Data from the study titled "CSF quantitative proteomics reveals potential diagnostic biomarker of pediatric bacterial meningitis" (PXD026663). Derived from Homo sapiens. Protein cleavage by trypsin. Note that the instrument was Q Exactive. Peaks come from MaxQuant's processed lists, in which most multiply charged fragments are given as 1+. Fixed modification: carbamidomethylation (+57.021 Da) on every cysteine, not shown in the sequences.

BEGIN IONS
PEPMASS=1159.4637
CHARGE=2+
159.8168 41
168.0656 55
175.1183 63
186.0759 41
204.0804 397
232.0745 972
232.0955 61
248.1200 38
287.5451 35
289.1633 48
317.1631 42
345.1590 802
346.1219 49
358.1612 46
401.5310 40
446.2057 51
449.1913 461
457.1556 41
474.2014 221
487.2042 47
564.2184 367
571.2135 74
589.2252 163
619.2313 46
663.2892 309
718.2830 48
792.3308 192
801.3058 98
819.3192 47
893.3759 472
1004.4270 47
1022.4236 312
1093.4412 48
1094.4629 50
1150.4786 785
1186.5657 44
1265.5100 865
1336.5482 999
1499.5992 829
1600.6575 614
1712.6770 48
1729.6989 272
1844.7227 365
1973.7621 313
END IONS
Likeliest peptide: CALEDETYADGAETEVDCNR (0.99)
Chemical formula: C91H140N26O41S2
Monoisotopic mass: 2316.9111 Da
Matched intensity: 95%
Protein: Follistatin-related protein 1 (FSTL1, Q12841)
Taxon: Homo sapiens
Measured neutral mass: 2316.913 Da
Residues whose order the peaks leave open: C1-A2
Interpreted peaks: 1336.55 [y12] | 232.07 [b2] | 1265.51 [y11] | 1499.60 [y13] | 345.16 [b3] | 1150.48 [y10] | 1600.66 [y14] | 893.38 [y7] | 449.19 [y3] | 204.08 [a2] | 564.22 [y4] | 1844.72 [y16] | 1973.76 [y17] | 1022.42 [y8] | 663.29 [y5] | 1729.70 [y15] | 474.20 [b4] | 792.33 [y6] | 589.23 [b5] | 801.31 [b7-18] | 571.21 [b5-18] | 175.12 [y1] | 446.21 [a4] | 346.12 [internal DET] | 1712.68 [y15-17] | 1093.44 [y9] | 289.16 [y2] | 487.20 [internal LEDE] | 819.32 [b7] | 358.16 [internal LED] | 317.16 [a3]